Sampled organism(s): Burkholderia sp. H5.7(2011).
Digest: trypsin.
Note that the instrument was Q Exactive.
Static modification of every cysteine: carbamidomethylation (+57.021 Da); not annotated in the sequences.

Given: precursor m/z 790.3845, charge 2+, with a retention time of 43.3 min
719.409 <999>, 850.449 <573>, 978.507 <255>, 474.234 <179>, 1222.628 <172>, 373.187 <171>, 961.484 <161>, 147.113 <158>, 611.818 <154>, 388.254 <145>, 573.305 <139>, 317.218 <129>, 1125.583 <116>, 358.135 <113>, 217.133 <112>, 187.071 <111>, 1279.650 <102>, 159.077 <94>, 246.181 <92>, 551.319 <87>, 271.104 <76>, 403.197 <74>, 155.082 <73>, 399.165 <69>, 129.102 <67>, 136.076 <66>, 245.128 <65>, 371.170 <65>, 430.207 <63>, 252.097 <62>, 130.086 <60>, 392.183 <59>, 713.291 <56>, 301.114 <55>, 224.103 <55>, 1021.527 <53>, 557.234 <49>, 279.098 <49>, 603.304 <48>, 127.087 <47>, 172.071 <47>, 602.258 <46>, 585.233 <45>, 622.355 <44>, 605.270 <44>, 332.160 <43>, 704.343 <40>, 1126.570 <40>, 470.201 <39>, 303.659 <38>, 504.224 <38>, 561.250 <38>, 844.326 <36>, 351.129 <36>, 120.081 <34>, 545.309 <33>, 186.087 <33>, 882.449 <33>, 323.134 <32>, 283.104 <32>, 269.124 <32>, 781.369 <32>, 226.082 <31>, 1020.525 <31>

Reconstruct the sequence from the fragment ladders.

Neutral mass 1578.754 Da (precursor m/z 790.3845, 2+).

Take water plus a proton (19.018) as the start and read the y series from the C-terminus:
y1 147.113: +128.095 = K
y2 246.181: +99.068 = V
y3 317.218: +71.037 = A
y4 388.254: +71.036 = A
y5 551.319: +163.065 = Y
y6 622.355: +71.036 = A
y7 719.409: +97.054 = P
y8 850.449: +131.040 = M
y9 978.507: +128.058 = Q
y10 1125.583: +147.076 = F
y11 1222.628: +97.045 = P
y12 1279.650: +57.022 = G
Last y ion to whole peptide (MH+): 300.11 = perhaps H + Y, or N + W (order unknown)

Starting from a proton (1.007), the b series reads from the N-terminus:
b? 187.071: +186.064 = perhaps W, or A + D, or E + G (order unknown)
b? 301.114: +114.043 = N
b? 358.135: +57.021 = G
b? 602.258: +244.123 = perhaps F + P, or L/I + M (order unknown)

From these steps alone: [gap 186.064]NGPFQMPAYAAVK.

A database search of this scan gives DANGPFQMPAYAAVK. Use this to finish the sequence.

Gap 186.064 -> DA (186.064)
The peptide's calculated mass is 1578.750 Da.

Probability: 0.99
Assigned peaks:
| m/z | ion |
|---|---|
| 120.081 | immonium F |
| 127.087 | int GP-28 |
| 129.102 | y(1)-18 |
| 130.086 | y(1)-17 |
| 136.076 | immonium Y |
| 147.113 | y(1) |
| 155.082 | int GP |
| 159.077 | a(2) |
| 172.071 | int NG |
| 186.087 | int AN |
| 187.071 | b(2) |
| 217.133 | int PF-28 |
| 245.128 | int PF |
| 246.181 | y(2) |
| 269.124 | int NGP |
| 283.104 | b(3)-18 |
| 301.114 | b(3) |
| 317.218 | y(3) |
| 332.160 | int PAY |
| 358.135 | b(4) |
| 373.187 | int PFQ |
| 388.254 | y(4) |
| 403.197 | int PAYA |
| 430.207 | int GPFQ |
| 474.234 | int PAYAA |
| 504.224 | int PFQM |
| 551.319 | y(5) |
| 573.305 | int PAYAAV |
| 585.233 | b(6)-17 |
| 602.258 | b(6) |
| 603.304 | y(11)-17(2+) |
| 611.818 | y(11)(2+) |
| 622.355 | y(6) |
| 713.291 | b(7)-17 |
| 719.409 | y(7) |
| 781.369 | parent-18(2+) |
| 844.326 | b(8)-17 |
| 850.449 | y(8) |
| 961.484 | y(9)-17 |
| 978.507 | y(9) |
| 1125.583 | y(10) |
| 1222.628 | y(11) |
| 1279.650 | y(12) |